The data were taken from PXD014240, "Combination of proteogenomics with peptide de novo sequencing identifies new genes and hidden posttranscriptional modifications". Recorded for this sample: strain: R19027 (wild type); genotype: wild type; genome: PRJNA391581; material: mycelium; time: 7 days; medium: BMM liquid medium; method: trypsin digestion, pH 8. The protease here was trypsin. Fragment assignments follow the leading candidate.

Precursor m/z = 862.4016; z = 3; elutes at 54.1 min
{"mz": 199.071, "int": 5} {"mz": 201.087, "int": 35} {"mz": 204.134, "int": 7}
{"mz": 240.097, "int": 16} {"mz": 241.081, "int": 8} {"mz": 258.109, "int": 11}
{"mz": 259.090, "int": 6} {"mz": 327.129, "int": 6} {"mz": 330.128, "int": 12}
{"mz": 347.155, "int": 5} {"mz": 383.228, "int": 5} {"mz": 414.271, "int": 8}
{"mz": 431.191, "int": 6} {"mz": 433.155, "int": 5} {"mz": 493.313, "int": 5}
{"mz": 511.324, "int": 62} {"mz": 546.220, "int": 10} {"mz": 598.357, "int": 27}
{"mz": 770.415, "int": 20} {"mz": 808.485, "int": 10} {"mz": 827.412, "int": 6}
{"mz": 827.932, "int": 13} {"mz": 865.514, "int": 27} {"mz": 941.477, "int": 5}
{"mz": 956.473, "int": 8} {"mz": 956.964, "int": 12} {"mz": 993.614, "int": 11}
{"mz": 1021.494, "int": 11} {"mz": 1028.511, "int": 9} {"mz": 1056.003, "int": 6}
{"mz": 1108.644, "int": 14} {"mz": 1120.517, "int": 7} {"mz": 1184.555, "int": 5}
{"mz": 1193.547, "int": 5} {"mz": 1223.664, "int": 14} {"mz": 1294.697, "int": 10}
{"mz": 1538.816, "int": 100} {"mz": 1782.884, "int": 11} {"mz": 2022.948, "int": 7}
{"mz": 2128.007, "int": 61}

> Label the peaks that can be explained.
204.13 y2 +GK, 414.27 y4 +PL, 511.32 y5 +P, 598.36 y6 +S, 808.49 y8 +PI, 865.51 y9 +G, 993.61 y10 +K, 1108.64 y11 +D, 1223.66 y12 +D, 1294.70 y13 +A, 1538.82 y15 +PF, 1782.88 y17 +ED, 956.47 y18^2 +E, 2128.01 y20 +SE, 201.09 b2 +AE, 330.13 b3 +E, 2022.95 y19-18, 1056.00 y20-17^2, 1184.56 y22-17^2, 240.10 internal-EQ-18, 241.08 internal-EE-18, 258.11 internal-EQ, 259.09 internal-EE, 431.19 internal-DPFA, 546.22 internal-PFADD

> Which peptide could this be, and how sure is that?
AEEQSEEEDPFADDKGPISPPLGK (almost certain)